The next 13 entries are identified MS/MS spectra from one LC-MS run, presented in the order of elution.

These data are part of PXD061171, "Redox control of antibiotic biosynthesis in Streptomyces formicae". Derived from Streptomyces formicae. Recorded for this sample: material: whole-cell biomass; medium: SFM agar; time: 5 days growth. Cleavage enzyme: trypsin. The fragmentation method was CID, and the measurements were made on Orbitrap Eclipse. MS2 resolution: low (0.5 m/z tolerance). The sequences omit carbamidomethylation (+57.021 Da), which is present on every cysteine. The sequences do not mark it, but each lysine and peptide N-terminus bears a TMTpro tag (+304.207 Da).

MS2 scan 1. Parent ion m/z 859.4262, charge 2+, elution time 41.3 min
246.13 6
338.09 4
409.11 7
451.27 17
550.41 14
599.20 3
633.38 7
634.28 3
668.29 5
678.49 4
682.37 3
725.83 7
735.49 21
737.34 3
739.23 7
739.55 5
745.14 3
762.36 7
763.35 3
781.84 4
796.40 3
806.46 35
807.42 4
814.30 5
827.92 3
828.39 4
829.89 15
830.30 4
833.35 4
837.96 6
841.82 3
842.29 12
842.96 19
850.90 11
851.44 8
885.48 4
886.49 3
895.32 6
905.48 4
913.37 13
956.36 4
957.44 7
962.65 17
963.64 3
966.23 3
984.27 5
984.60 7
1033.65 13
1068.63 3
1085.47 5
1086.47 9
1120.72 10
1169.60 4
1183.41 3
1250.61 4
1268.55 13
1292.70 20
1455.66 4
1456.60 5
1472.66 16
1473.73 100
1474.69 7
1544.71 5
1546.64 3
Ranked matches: {"GRDEAPYTYDAR": 0.90}
Precursor neutral mass: 1716.838 Da
Order taken from the database: G1-D3, P6-D10, A11-R12
Peaks accounted for: 246.13 = y2, 885.48 = y7, 956.36 = y8, 1085.47 = y9, 633.38 = b3, 762.36 = b4, 833.35 = b5, 1472.66 = b10, 1183.41 = y10-NH3, 913.37 = b6-NH3, 1455.66 = b10-NH3, 634.28 = b3 iso1, 763.35 = b4 iso1, 886.49 = y7 iso1

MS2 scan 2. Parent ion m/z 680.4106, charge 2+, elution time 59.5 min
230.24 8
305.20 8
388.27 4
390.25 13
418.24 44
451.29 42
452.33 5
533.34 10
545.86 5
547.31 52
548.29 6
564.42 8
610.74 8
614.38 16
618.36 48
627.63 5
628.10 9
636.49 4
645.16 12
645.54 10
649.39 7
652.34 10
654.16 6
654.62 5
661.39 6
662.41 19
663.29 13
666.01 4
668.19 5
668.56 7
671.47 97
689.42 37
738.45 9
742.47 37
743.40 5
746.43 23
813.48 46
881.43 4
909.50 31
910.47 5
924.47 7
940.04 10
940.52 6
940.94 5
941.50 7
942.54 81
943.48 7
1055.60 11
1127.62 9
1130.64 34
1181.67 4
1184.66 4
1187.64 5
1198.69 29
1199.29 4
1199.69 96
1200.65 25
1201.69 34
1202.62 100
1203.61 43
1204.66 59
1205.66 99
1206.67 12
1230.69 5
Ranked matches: {"LEAAGYK": 0.99}
Precursor neutral mass: 1358.807 Da
Order taken from the database: none
Peaks accounted for: 451.29 = y1, 614.38 = y2, 742.47 = y4, 813.48 = y5, 942.54 = y6, 418.24 = b1, 547.31 = b2, 618.36 = b3, 689.42 = b4, 746.43 = b5, 909.50 = b6, 924.47 = y6-H2O, 390.25 = a1, 661.39 = a4, 881.43 = a6, 452.33 = y1 iso1, 548.29 = b2 iso1, 743.40 = y4 iso1, 910.47 = b6 iso1, 943.48 = y6 iso1

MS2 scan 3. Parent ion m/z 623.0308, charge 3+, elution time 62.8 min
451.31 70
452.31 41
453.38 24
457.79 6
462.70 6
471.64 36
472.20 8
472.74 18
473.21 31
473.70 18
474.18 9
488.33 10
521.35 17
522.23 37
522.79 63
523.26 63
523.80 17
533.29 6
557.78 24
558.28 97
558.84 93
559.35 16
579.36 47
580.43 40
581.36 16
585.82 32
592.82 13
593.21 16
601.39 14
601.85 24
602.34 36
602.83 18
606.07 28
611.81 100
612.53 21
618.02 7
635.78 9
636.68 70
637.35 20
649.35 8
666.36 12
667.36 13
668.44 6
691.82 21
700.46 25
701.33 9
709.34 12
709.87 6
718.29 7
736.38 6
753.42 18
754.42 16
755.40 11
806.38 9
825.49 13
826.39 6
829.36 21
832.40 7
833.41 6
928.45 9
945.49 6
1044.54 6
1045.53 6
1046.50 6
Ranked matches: {"AGDPSVLVASSQK": 0.99}
Precursor neutral mass: 1866.071 Da
Order taken from the database: A1-G2, D3-P4, S5-L7
Peaks accounted for: 451.31 = y1, 579.36 = y2, 666.36 = y3, 753.42 = y4, 611.81 = y9++, 718.29 = y11++, 473.21 = b7++, 522.79 = b8++, 558.28 = b9++, 601.39 = b10++, 649.35 = y3-NH3, 736.38 = y4-NH3, 806.38 = y5-H2O

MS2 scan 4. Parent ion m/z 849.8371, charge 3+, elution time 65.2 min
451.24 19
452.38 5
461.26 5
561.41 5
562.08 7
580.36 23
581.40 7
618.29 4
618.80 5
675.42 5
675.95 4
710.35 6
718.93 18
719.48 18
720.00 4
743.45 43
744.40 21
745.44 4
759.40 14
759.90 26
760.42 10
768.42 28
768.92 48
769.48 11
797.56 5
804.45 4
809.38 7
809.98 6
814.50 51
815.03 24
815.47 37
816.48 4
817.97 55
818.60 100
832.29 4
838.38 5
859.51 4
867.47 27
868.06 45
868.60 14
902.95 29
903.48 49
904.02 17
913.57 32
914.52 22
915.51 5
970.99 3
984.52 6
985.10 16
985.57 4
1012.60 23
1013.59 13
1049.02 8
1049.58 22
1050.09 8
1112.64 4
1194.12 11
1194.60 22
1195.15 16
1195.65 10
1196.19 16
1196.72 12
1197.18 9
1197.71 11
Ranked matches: {"KAIAENGGSVVVAYEK": 0.99}
Precursor neutral mass: 2546.489 Da
Order taken from the database: K1-E5, N6-G8
Peaks accounted for: 451.24 = y1, 580.36 = y2, 743.45 = y3, 814.50 = y4, 913.57 = y5, 1012.60 = y6, 561.41 = b5++, 675.42 = b8++, 718.93 = b9++, 768.92 = b10++, 817.97 = b11++, 867.47 = b12++, 903.48 = b13++, 984.52 = b14++, 1049.58 = b15++, 452.38 = y1 iso1, 581.40 = y2 iso1, 744.40 = y3 iso1, 914.52 = y5 iso1, 1013.59 = y6 iso1

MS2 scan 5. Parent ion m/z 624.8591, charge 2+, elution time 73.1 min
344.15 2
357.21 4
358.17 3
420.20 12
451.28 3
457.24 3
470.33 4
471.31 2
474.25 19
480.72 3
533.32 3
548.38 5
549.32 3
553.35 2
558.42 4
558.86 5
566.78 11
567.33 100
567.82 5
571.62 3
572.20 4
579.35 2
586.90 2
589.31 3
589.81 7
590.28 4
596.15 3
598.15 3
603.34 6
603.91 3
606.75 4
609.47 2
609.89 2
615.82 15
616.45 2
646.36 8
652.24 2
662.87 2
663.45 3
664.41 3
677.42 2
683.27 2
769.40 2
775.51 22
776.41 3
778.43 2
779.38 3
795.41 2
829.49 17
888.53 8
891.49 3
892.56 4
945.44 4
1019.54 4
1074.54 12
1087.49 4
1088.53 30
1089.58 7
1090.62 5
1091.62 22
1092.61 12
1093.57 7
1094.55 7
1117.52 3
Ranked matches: {"DLLEIGER": 0.99}
Precursor neutral mass: 1247.704 Da
Order taken from the database: G6-E7
Peaks accounted for: 474.25 = y4, 603.34 = y5, 829.49 = y7, 420.20 = b1, 533.32 = b2, 646.36 = b3, 775.51 = b4, 888.53 = b5, 1074.54 = b7, 344.15 = y3-NH3, 457.24 = y4-NH3, 615.82 = prec-H2O++, 776.41 = b4 iso1

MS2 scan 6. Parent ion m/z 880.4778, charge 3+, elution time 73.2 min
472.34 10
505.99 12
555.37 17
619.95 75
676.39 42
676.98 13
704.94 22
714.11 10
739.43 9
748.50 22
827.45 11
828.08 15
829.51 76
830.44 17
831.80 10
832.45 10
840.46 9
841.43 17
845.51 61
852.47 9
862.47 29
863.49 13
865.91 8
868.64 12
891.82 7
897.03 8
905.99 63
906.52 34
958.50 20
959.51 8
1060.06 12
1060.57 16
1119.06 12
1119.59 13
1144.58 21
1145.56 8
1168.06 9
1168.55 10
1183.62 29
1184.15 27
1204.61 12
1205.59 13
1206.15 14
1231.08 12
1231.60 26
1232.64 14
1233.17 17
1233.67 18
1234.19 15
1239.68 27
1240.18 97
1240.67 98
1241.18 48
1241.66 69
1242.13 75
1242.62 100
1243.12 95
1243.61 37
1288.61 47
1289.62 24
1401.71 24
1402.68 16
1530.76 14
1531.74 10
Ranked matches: {"SEGKVEIGSWEPTVEEVR": 0.99}
Precursor neutral mass: 2638.412 Da
Order taken from the database: S1-E2, G3-K4, P12-E15
Peaks accounted for: 829.51 = y7, 958.50 = y8, 1144.58 = y9, 1231.60 = y10, 1288.61 = y11, 1401.71 = y12, 1530.76 = y13, 1060.06 = y16++, 505.99 = b4++, 555.37 = b5++, 619.95 = b6++, 676.39 = b7++, 704.94 = b8++, 748.50 = b9++, 841.43 = b10++, 905.99 = b11++, 1119.59 = b15++, 1183.62 = b16++, 1233.17 = b17++, 739.43 = b9-H2O++, 832.45 = b10-H2O++, 897.03 = b11-H2O++, 830.44 = y7 iso1, 959.51 = y8 iso1, 1145.56 = y9 iso1, 1232.64 = y10 iso1, 1289.62 = y11 iso1, 1402.68 = y12 iso1, 1531.74 = y13 iso1

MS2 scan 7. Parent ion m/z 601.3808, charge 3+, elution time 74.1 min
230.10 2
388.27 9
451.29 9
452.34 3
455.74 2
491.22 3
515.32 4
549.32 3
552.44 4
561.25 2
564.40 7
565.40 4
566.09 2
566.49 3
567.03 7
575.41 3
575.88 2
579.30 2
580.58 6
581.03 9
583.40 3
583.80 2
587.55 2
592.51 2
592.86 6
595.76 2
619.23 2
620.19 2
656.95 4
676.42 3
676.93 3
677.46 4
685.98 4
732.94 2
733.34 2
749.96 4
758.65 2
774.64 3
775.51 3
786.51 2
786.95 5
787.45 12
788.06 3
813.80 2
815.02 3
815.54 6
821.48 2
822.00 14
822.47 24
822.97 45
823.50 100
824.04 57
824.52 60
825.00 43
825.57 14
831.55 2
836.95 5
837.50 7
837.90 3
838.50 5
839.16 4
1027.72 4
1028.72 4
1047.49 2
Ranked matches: {"WQRPVGPLLK": 0.90}
Precursor neutral mass: 1801.121 Da
Order taken from the database: P4-V5
Peaks accounted for: 451.29 = y1, 564.40 = y2, 677.46 = y3, 774.64 = y4, 831.55 = y5, 1027.72 = y7, 592.51 = y8++, 491.22 = b1, 619.23 = b2, 775.51 = b3, 676.42 = b9++, 388.27 = b3++ or y4++, 452.34 = y1 iso1, 565.40 = y2 iso1

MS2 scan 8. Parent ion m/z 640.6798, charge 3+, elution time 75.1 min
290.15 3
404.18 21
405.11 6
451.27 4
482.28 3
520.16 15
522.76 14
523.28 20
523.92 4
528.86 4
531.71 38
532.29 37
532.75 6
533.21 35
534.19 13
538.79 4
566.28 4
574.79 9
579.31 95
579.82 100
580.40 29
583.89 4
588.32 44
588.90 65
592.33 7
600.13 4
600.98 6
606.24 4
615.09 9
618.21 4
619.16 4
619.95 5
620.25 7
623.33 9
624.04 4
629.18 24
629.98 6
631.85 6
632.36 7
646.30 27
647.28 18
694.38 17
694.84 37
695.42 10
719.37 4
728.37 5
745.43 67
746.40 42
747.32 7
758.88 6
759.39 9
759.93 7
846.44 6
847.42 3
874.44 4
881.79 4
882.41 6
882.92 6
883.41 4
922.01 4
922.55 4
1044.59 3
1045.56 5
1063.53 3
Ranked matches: {"TETPIDTLVIENDR": 0.90}
Precursor neutral mass: 1919.018 Da
Order taken from the database: T1-I5, D6-T7, D13-R14
Peaks accounted for: 290.15 = y2, 404.18 = y3, 646.30 = y5, 745.43 = y6, 846.44 = b5, 531.71 = b7++, 588.32 = b8++, 694.84 = b10++, 759.39 = b11++, 728.37 = y6-NH3, 1044.59 = b7-H2O, 522.76 = b7-H2O++, 579.31 = b8-H2O++, 629.18 = y5-NH3 or b9-H2O++, 405.11 = y3 iso1, 746.40 = y6 iso1, 847.42 = b5 iso1

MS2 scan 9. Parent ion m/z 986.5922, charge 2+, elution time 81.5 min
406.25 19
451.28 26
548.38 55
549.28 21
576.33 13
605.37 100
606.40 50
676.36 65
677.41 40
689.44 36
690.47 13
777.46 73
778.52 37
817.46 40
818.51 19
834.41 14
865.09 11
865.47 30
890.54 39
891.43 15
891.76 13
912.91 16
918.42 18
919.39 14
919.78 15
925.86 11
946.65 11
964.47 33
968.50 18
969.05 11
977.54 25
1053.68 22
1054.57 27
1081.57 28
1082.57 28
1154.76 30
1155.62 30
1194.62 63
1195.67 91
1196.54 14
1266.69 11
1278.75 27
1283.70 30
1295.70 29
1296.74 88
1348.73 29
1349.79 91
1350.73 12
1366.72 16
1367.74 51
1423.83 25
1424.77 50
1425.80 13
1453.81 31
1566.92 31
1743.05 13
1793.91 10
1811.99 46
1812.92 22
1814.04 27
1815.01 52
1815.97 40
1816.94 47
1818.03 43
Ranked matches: {"TLGLQTYLTAGPK selected as M+1": 0.90}
Precursor neutral mass: 1971.170 Da (M+1 peak)
Order taken from the database: L2-G3
Peaks accounted for: 451.28 = y1, 605.37 = y3, 676.36 = y4, 777.46 = y5, 890.54 = y6, 1053.68 = y7, 1154.76 = y8, 406.25 = b1, 576.33 = b3, 689.44 = b4, 817.46 = b5, 918.42 = b6, 1081.57 = b7, 1194.62 = b8, 1295.70 = b9, 1366.72 = b10, 1423.83 = b11, 1278.75 = b9-NH3, 1348.73 = b10-H2O, 1349.79 = b10-NH3, 548.38 = y2 or a3, 606.40 = y3 iso1, 690.47 = b4 iso1, 778.52 = y5 iso1, 818.51 = b5 iso1, 891.43 = y6 iso1, 1350.73 = b10-NH3 iso1

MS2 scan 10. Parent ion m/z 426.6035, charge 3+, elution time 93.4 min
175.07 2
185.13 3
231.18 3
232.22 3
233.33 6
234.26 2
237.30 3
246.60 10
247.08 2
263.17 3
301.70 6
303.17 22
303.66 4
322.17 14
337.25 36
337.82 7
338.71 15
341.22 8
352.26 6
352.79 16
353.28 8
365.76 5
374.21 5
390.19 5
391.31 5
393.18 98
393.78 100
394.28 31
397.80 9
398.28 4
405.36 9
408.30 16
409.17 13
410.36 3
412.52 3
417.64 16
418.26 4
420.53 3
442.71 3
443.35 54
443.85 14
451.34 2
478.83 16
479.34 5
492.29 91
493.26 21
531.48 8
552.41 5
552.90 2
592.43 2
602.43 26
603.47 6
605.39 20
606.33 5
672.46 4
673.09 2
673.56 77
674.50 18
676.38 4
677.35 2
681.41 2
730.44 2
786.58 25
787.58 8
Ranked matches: {"LLAALVAM[Oxidation]R": 0.99}
Precursor neutral mass: 1276.789 Da
Order taken from the database: none
Peaks accounted for: 322.17 = y2, 393.18 = y3, 492.29 = y4, 246.60 = y4++, 605.39 = y5, 303.17 = y5++, 676.38 = y6, 338.71 = y6++, 374.21 = y7++, 418.26 = b1, 531.48 = b2, 602.43 = b3, 673.56 = b4, 337.25 = b4++, 786.58 = b5, 393.78 = b5++, 443.35 = b6++, 478.83 = b7++, 552.41 = b8++, 493.26 = y4 iso1, 603.47 = b3 iso1, 606.33 = y5 iso1, 674.50 = b4 iso1, 677.35 = y6 iso1, 787.58 = b5 iso1

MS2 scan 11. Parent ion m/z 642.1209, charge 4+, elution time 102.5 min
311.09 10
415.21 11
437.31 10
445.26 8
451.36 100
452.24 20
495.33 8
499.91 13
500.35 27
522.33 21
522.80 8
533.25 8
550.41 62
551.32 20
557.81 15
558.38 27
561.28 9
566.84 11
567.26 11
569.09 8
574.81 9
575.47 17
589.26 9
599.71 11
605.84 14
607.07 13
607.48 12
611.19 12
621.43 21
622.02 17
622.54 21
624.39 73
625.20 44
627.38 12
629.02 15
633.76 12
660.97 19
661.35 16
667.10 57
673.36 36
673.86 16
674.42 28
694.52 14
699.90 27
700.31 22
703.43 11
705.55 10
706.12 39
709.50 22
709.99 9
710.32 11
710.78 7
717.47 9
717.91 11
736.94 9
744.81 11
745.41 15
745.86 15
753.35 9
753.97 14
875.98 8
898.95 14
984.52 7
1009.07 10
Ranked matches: {"LDVAIGSTADVAADLDLAVK": 0.90}
Precursor neutral mass: 2564.454 Da
Order taken from the database: L1-D2, V3-A4, I5-D10, A13-L17
Peaks accounted for: 451.36 = y1, 550.41 = y2, 621.43 = y3, 533.25 = b2, 703.43 = b4, 624.39 = b10++, 673.86 = b11++, 709.50 = b12++, 717.47 = y11++ or y4-NH3, 452.24 = y1 iso1, 551.32 = y2 iso1

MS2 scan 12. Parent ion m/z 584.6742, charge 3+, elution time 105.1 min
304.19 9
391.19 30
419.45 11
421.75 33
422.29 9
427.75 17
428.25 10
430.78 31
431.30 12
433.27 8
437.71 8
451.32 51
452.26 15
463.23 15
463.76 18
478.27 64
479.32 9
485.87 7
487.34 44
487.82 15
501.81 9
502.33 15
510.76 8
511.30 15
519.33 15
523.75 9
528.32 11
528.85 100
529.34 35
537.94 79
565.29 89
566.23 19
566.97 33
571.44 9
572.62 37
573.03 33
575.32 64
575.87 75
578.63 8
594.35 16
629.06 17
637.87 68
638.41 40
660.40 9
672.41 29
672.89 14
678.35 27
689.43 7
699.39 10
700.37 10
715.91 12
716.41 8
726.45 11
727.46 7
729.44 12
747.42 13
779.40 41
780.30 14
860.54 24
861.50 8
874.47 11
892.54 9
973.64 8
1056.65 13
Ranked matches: {"LLESLLTLSSSER": 0.99}
Precursor neutral mass: 1751.001 Da
Order taken from the database: L1-E3, E12-R13
Peaks accounted for: 304.19 = y2, 391.19 = y3, 478.27 = y4, 565.29 = y5, 678.35 = y6, 779.40 = y7, 892.54 = y8, 660.40 = b3, 747.42 = b4, 860.54 = b5, 973.64 = b6, 487.34 = b6++, 537.94 = b7++, 594.35 = b8++, 637.87 = b9++, 729.44 = b4-H2O, 1056.65 = b7-H2O, 528.85 = b7-H2O++, 629.06 = b9-H2O++, 672.41 = b10-H2O++, 715.91 = b11-H2O++, 578.63 = prec-H2O+++, 479.32 = y4 iso1, 566.23 = y5 iso1, 780.30 = y7 iso1, 861.50 = b5 iso1

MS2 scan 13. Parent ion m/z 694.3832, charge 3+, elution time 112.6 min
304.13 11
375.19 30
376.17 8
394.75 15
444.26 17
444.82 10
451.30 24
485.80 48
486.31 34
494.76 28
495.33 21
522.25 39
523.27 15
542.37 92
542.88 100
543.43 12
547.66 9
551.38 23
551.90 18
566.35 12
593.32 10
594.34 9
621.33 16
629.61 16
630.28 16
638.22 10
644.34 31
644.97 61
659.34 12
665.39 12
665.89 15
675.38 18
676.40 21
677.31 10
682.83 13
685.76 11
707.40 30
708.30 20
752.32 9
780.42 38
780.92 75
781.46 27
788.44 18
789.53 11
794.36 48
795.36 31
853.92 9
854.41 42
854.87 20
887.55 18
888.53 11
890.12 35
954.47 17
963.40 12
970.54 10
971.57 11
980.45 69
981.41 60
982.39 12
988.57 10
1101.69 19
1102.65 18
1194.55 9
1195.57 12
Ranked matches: {"LEQLVTLWSNAFAER": 0.99}
Precursor neutral mass: 2080.128 Da
Order taken from the database: L1-Q3
Peaks accounted for: 304.13 = y2, 375.19 = y3, 522.25 = y4, 593.32 = y5, 707.40 = y6, 794.36 = y7, 980.45 = y8, 1194.55 = y10, 675.38 = b3, 788.44 = b4, 887.55 = b5, 988.57 = b6, 1101.69 = b7, 551.38 = b7++, 644.34 = b8++, 780.92 = b11++, 854.41 = b12++, 954.47 = b14++, 963.40 = y8-NH3, 970.54 = b6-H2O, 971.57 = b6-NH3, 542.37 = b7-H2O++, 376.17 = y3 iso1, 523.27 = y4 iso1, 789.53 = b4 iso1, 795.36 = y7 iso1, 888.53 = b5 iso1